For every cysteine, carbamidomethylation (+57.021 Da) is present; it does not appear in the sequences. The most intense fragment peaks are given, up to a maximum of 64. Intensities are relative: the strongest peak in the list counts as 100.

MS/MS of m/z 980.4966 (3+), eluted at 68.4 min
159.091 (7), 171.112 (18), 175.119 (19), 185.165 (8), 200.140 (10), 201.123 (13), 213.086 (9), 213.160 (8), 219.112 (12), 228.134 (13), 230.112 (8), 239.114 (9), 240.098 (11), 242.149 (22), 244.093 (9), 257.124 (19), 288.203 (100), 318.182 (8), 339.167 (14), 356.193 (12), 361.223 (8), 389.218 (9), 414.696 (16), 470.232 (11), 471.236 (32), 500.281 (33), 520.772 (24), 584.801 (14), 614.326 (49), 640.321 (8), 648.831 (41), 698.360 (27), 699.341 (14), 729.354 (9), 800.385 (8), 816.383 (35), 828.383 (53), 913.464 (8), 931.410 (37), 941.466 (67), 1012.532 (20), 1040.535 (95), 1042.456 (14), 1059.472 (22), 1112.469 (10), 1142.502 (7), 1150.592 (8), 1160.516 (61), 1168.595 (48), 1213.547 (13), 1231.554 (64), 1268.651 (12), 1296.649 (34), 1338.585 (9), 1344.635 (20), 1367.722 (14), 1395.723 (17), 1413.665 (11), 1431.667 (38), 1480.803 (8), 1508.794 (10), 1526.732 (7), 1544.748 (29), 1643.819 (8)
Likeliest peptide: RPTDTQELVQQVLSLATQDSDNPDLR
Est. probability: 0.99
Alternative assignments: none found
Modified residues: none | Monoisotopic mass: 2938.4632 Da | Bond coverage: 20 of 25
Peaks accounted for: 175.119 [y1]; 185.165 [int. LV-CO]; 200.140 [int. VQ-CO]; 201.123 [int. LS]; 213.086 [int. PD]; 213.160 [int. LV]; 228.134 [int. VQ]; 230.112 [int. TQ]; 244.093 [int. QD]; 257.124 [int. QQ]; 288.203 [y2]; 356.193 [int. VQQ]; 414.696 [b7²⁺]; 470.232 [b4]; 471.236 [b8²⁺]; 500.281 [y4]; 520.772 [b9²⁺]; 584.801 [b10²⁺]; 614.326 [y5]; 640.321 [b11-NH3²⁺]; 648.831 [b11²⁺]; 698.360 [b12²⁺]; 699.341 [b6]; 729.354 [y6]; 800.385 [a7]; 816.383 [y7]; 828.383 [b7]; 931.410 [y8]; 941.466 [b8]; 1040.535 [b9]; 1059.472 [y9]; 1142.502 [y10-H2O]; 1150.592 [b10-H2O]; 1160.516 [y10]; 1168.595 [b10]; 1213.547 [y11-H2O]; 1231.554 [y11]; 1268.651 [a11]; 1296.649 [b11]; 1344.635 [y12]; 1367.722 [a12]; 1395.723 [b12]; 1413.665 [y13-H2O]; 1431.667 [y13]; 1480.803 [a13]; 1508.794 [b13]; 1526.732 [y14-H2O]; 1544.748 [y14]; 1643.819 [y15]

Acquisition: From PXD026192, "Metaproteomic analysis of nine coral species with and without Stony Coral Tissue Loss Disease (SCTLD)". Recorded for this sample: organism: Dichocoenia stokesii; material: coral nubbin (tissue with skeleton). Proteins were proteolysed with trypsin. Instrument for these spectra: Orbitrap Fusion Lumos.